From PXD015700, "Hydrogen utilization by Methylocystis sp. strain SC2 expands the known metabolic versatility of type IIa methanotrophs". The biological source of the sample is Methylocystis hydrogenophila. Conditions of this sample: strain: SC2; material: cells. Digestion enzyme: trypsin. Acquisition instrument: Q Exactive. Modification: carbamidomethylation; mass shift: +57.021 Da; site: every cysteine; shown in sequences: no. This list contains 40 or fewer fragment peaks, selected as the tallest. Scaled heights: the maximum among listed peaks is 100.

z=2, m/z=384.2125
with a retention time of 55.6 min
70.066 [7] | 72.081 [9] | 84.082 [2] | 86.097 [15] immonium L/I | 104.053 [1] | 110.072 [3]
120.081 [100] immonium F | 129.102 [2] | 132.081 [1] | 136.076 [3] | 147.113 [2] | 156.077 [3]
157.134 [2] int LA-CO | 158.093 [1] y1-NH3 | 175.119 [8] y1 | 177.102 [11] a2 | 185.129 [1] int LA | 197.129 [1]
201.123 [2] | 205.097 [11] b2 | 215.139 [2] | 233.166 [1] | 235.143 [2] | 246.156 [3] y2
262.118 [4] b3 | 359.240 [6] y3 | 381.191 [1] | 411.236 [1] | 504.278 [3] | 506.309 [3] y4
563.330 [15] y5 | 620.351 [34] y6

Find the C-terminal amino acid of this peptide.
Arginine (R).

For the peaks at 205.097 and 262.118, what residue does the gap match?
The distance between the peaks is 57.021, which fits the residue mass of glycine (G), 57.021.

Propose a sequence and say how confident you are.
* FGGFLAR | secure, 99%

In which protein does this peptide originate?
ABC transporter permease (LMG27198_19190, A0A9W6GTR8, Methylocystis echinoides), residues 87 to 93 (not unique: other genes encoding it, 2).

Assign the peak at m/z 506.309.
It is y4 at m/z 506.309: the last 4 residues (FLAR), charge 1+.

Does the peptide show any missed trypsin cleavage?
Zero.

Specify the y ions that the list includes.
y1, y2, y3, y4, y5 and y6.